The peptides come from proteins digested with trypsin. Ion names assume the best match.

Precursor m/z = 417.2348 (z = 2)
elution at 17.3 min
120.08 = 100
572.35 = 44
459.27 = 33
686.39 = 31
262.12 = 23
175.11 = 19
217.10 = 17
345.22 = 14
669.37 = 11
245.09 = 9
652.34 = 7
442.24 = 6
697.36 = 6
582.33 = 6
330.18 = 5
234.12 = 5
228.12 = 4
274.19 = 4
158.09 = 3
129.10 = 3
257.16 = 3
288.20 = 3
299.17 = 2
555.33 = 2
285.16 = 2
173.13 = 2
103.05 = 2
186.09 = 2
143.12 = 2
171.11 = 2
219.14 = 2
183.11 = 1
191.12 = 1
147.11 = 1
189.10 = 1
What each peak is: 274.19 y2 | 345.22 y3 | 459.27 y4 | 572.35 y5 | 686.39 y6 | 262.12 b2 | 158.09 y1-NH3 | 257.16 y2-NH3 | 442.24 y4-NH3 | 555.33 y5-NH3 | 669.37 y6-NH3 | 245.09 b2-NH3 | 234.12 a2 | 143.12 int AV-CO | 171.11 int AV | 186.09 int NA | 285.16 int NAV | 299.17 int INA | 120.08 immonium F
Proposed peptides:
- FNINAVR (prob. 99%)
Formula: C37H60N12O10
Matched intensity: 79%
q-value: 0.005
Measured neutral mass: 832.455 Da
Stretches of unproven order: V6-R7